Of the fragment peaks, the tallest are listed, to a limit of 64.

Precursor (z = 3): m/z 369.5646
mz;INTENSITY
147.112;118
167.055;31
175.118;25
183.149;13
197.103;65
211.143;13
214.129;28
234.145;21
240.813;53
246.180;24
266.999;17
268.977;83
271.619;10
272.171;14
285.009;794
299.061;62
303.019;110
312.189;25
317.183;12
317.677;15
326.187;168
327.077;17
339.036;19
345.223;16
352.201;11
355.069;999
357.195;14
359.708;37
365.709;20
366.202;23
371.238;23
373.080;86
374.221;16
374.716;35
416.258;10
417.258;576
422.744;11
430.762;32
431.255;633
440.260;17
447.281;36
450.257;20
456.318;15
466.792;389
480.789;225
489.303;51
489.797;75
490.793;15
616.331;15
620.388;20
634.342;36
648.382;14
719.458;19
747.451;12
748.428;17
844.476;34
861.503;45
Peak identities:
mz,ion
147.112,y1
197.103,b2-NH3
214.129,b2
234.145,b4²⁺
246.180,y2
312.189,y6-NH3²⁺
317.183,b6-H2O²⁺
317.677,b6-NH3²⁺
326.187,b6²⁺
365.709,b7-H2O²⁺
366.202,b7-NH3²⁺
374.716,b7²⁺
422.744,b8-NH3²⁺
431.255,b8²⁺
447.281,y8²⁺
450.257,b4-NH3
456.318,y4
480.789,b9²⁺
634.342,b6-NH3
648.382,int(PRPSPL)
844.476,b8-NH3
861.503,b8
Putative peptide: GRPRPSPLVK, secure, 99%
Matched intensity: 30%; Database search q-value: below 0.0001; Protein: Inverted formin-2 (INF2, Q27J81); Protein positions: 346-355; Taxon: Homo sapiens; Neutral mass: 1105.672 Da

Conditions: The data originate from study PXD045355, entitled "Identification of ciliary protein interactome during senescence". Sample: Homo sapiens. Proximity biotinylation (FBF1-BirA or CENEXIN1-APEX2), streptavidin pull-down; BirA samples by SDS-PAGE whole-lane in-gel trypsin digestion, APEX2 samples by on-bead digestion; label-free LC-MS/MS on Q Exactive. Conditions of this sample: strain: RPTEC/TERT1; material: renal proximal tubular epithelial cells; genotype: APEX2 only; extract: streptavidin enrichment of biotinylated proteins. Enzymatic digestion was performed using trypsin. Recorded on Q Exactive.